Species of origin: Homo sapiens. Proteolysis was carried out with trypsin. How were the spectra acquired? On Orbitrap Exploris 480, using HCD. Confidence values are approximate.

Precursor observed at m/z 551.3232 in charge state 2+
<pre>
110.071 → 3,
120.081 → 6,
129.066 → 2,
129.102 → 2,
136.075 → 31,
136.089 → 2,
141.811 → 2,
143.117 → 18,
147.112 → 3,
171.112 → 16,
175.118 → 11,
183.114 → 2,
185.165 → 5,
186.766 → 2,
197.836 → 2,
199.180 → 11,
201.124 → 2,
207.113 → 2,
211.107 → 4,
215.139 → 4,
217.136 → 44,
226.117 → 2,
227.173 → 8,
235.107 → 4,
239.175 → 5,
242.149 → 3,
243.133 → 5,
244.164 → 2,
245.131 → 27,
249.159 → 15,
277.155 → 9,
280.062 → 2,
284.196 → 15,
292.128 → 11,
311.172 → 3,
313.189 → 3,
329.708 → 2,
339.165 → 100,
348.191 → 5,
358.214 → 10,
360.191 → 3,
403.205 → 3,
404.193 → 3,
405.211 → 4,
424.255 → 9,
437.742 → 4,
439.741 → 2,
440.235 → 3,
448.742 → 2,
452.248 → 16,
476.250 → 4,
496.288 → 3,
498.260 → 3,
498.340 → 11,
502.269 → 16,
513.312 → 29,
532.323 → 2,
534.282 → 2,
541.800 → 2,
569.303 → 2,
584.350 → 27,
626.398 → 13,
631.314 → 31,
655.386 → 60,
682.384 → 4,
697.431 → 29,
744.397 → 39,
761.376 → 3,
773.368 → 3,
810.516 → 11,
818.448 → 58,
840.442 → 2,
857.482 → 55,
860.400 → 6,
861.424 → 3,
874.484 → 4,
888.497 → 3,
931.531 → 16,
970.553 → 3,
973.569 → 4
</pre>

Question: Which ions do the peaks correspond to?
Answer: 136.075 -> imm. Y; 143.117 -> a2; 171.112 -> b2; 175.118 -> y1; 284.196 -> b3; 348.191 -> int LYA; 496.288 -> y4-NH3; 513.312 -> y4; 584.350 -> y5; 655.386 -> y6; 818.448 -> y7; 931.531 -> y8

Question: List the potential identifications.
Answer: GILYAAPQLR
Probability: 0.99
Likely interfering peptide: MILLEVNNR (2+, m/z 551.31): 245.131 -> b2; 358.214 -> b3; 403.205 -> y3; 502.269 -> y4; 631.314 -> y5; 744.397 -> y6; 857.482 -> y7